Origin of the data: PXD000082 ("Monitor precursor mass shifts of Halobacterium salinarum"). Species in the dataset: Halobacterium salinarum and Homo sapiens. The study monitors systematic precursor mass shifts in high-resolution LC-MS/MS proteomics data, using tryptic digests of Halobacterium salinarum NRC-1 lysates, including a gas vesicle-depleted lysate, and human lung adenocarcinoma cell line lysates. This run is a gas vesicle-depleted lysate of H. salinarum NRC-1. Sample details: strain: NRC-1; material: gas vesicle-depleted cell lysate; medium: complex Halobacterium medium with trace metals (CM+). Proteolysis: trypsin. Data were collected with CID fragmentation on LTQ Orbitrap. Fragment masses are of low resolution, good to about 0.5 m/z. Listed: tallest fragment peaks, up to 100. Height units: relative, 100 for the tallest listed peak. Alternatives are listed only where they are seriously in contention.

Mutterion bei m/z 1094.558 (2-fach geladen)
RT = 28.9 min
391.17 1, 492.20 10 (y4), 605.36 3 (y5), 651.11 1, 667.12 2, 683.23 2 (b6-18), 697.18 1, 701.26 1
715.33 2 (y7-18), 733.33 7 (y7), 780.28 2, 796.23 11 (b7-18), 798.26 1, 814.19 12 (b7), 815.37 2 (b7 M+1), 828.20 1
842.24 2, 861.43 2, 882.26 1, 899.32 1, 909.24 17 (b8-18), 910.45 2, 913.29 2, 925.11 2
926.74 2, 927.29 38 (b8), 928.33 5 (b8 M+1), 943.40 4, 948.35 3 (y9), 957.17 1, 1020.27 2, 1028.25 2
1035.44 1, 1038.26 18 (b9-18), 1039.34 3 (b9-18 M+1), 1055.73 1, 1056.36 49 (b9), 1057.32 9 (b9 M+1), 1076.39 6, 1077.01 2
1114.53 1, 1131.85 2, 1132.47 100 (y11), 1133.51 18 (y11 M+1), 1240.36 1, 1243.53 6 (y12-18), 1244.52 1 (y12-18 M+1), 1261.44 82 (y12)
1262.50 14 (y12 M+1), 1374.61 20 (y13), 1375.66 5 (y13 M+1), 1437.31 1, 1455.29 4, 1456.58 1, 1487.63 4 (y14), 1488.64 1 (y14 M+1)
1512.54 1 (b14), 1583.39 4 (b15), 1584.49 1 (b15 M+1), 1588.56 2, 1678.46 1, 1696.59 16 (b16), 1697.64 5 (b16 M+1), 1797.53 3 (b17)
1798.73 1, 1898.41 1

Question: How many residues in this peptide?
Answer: 20 residues long.

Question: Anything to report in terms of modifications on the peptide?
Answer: Nope.

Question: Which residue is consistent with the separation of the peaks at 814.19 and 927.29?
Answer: Taking the difference yields 113.10, in agreement with leucine or isoleucine (L/I), residue mass 113.08.

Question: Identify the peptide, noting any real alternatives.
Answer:
1. VLEEETLIEPSSQGAITTDR, probability 99%

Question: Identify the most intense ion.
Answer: Peak m/z 1132.47 -> y11: the last 11 residues (PSSQGAITTDR), charge 1+.

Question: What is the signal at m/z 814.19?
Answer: The signal at m/z 814.19 corresponds to b7, namely the first 7 residues (VLEEETL), charge 1+.

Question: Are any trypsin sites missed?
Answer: Missed sites: 0.